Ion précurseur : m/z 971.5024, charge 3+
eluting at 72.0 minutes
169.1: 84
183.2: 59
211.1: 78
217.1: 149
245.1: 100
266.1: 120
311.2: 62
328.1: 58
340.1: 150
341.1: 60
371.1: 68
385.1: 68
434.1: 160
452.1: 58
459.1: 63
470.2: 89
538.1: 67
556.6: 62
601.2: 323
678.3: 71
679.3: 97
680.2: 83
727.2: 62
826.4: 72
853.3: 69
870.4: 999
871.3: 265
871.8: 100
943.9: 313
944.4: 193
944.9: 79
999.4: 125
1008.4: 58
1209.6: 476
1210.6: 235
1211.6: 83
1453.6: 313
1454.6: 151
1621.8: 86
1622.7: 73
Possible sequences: {"EVAGGAAAAAGLSPPAPAPFPLEPGDAAAAAAR": "90%"}
Modifications: none
Elemental formula: C129H202N36O41
Precursor mass error: +0.9 ppm
Matched intensity: 75%
Backbone bonds with an ion: 13 of 32
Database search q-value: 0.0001
Peaks accounted for:
169.1: 84 "?"
183.2: 59 "?"
211.1: 78 "b2-H2O"
217.1: 149 "?"
245.1: 100 "?"
266.1: 120 "y6^2"
311.2: 62 "?"
328.1: 58 "?"
340.1: 150 "b4-NH3"
341.1: 60 "?"
371.1: 68 "y4-NH3"
385.1: 68 "b10^2"
434.1: 160 "?"
452.1: 58 "?"
459.1: 63 "y5"
470.2: 89 "b12^2"
538.1: 67 "b7-H2O"
556.6: 62 "?"
601.2: 323 "y7"
678.3: 71 "?"
679.3: 97 "y14^2"
680.2: 83 "?"
727.2: 62 "y15^2"
826.4: 72 "b11"
853.3: 69 "y10-NH3"
870.4: 999 "y10"
871.3: 265 "y10 M+1"
871.8: 100 "?"
943.9: 313 "y20^2"
944.4: 193 "?"
944.9: 79 "?"
999.4: 125 "y11"
1008.4: 58 "b13-H2O"
1209.6: 476 "y13"
1210.6: 235 "y13 M+1"
1211.6: 83 "?"
1453.6: 313 "y15"
1454.6: 151 "y15 M+1"
1621.8: 86 "y17"
1622.7: 73 "y17 M+1"

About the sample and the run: The peptides result from digestion with trypsin. Fragmentation technique: HCD. MS2 resolution: low (0.5 m/z tolerance).